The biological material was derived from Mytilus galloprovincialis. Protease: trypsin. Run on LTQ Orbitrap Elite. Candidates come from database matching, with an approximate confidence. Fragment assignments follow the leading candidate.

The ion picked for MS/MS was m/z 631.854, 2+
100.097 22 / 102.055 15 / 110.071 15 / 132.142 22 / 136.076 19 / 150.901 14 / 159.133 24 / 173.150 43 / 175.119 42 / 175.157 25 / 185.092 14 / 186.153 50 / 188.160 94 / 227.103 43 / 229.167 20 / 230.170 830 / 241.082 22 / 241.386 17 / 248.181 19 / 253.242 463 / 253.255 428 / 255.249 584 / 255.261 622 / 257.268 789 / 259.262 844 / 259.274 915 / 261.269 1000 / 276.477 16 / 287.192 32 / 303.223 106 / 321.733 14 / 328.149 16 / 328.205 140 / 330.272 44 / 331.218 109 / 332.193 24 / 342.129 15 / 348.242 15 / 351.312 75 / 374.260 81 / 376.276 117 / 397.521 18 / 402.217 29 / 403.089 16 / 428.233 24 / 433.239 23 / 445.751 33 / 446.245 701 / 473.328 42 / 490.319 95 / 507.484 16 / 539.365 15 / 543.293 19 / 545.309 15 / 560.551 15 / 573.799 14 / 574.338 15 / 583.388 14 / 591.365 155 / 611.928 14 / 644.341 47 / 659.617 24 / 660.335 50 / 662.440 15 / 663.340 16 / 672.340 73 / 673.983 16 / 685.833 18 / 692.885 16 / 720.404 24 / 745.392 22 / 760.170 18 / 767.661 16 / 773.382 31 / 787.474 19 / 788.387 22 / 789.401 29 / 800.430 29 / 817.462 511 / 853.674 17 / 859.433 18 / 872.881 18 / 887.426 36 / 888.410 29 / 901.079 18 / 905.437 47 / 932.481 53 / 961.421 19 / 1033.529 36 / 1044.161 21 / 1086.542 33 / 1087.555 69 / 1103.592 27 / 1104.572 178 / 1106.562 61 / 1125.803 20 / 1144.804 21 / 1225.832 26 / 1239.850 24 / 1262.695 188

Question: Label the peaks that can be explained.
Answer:
y1 +K[+229.1629]	376.276
y2 +N	490.319
y3 +T	591.365
y4 +E	720.404
y5 +P	817.462
y6 +D	932.481
b1 +[+229.1629]-T	331.218
b2 +D	446.245
b3 +P	543.293
b4 +E	672.340
b5 +T	773.382
b6 +N	887.426
y3-NH3	574.338
y5-NH3	800.430
b2-H2O	428.233
a1	303.223
a4	644.341
a5	745.392
a6	859.433
precursor	1262.695
imm(E)	102.055
tag ion	230.170

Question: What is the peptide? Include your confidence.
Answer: [+229.1629]-TDPETNK[+229.1629]
Chance of being right: 99%

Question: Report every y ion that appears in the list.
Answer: y1, y2, y3, y4, y5 and y6.

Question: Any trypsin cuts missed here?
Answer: None were missed.

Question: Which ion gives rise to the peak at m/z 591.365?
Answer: m/z 591.365 is y3: the last 3 residues (TNK), charge 1+.